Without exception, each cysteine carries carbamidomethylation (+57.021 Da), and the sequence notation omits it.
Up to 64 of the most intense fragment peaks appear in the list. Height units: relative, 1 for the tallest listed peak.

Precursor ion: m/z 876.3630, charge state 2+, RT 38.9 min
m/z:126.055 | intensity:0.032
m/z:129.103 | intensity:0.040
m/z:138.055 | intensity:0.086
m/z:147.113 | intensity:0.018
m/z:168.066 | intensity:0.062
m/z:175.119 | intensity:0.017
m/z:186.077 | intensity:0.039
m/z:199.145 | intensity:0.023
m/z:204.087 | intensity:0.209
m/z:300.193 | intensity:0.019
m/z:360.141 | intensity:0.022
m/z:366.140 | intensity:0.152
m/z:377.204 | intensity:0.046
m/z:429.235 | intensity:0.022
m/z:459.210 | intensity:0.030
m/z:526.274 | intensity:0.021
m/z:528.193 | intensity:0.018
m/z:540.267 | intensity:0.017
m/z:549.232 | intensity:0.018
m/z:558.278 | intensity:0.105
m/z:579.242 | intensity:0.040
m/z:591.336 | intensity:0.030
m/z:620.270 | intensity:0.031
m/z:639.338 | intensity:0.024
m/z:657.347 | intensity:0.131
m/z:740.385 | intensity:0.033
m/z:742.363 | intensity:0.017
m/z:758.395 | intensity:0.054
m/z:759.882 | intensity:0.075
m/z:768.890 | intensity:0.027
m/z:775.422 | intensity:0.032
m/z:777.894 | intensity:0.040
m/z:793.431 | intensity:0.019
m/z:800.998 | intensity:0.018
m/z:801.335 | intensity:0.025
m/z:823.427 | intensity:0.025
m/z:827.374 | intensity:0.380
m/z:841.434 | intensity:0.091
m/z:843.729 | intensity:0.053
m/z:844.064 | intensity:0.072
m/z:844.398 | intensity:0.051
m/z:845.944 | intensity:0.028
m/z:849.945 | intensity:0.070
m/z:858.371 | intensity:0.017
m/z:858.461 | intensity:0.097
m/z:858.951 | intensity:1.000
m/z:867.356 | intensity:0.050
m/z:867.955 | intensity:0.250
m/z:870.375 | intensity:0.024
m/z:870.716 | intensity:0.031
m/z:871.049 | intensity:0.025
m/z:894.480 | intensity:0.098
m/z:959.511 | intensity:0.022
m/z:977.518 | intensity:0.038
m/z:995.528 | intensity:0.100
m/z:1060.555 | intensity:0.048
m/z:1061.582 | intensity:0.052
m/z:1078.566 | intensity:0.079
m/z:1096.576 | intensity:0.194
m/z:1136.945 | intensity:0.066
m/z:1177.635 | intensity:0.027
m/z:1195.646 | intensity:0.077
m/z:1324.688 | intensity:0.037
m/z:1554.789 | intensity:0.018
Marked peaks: nothing assigned
Candidate: none found

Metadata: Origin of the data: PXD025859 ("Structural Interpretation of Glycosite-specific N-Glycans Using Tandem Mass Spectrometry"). The sample: organism: Mus musculus; material: brain; treatment: sialidase. Protease for the digest: trypsin. The measurements used Orbitrap Fusion Lumos as the mass spectrometer and HCD for fragmentation.